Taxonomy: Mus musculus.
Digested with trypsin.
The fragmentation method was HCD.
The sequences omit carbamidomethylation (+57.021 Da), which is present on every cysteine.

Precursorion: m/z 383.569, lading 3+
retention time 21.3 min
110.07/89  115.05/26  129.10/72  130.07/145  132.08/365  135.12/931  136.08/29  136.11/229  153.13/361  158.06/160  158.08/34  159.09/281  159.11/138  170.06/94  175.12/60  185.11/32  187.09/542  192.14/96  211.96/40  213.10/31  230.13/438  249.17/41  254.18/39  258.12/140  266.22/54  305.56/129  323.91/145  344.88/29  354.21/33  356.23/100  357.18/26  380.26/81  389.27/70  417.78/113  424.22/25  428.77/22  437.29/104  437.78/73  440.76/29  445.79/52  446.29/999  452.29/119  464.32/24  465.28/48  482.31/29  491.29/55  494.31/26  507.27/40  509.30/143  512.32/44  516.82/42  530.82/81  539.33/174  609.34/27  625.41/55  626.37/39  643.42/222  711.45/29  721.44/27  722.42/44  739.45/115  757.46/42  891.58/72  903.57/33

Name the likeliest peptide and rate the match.
1. AWGGK[Label:13C(6)]K[Label:13C(6)]ENLK[Label:13C(6)] (confident, 99%)

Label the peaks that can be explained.
y_8^2 at 446.29 | y_1-18 at 135.12 | a_2 at 230.13 | y_1 at 153.13 | immonium W at 159.09 | y_1-17 at 136.11 | y_5 at 643.42 | y_9^2 at 539.33 | y_4 at 509.30 | b_2 at 258.12 | y_7^2 at 417.78 | y_8-18^2 at 437.29 | int(GK[Label:13C(6)]) at 192.14 | y_9-17^2 at 530.82 | y_3 at 380.26 | y_8-17^2 at 437.78 | y_8 at 891.58 | y_6^2 at 389.27 | y_4-18 at 491.29 | y_5-18 at 625.41 | y_2 at 266.22 | int(K[Label:13C(6)]K[Label:13C(6)]EN) at 512.32 | int(GGK[Label:13C(6)]) at 249.17 | int(GG) at 115.05 | int(ENL) at 357.18

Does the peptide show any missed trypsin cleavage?
Count: 0.

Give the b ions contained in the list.
b2.

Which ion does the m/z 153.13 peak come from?
m/z 153.13 corresponds to y_1, i.e. the last residue (K), charge 1+.

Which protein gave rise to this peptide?
Fructose-bisphosphate aldolase A (Aldoa, P05064), residues 313 to 322.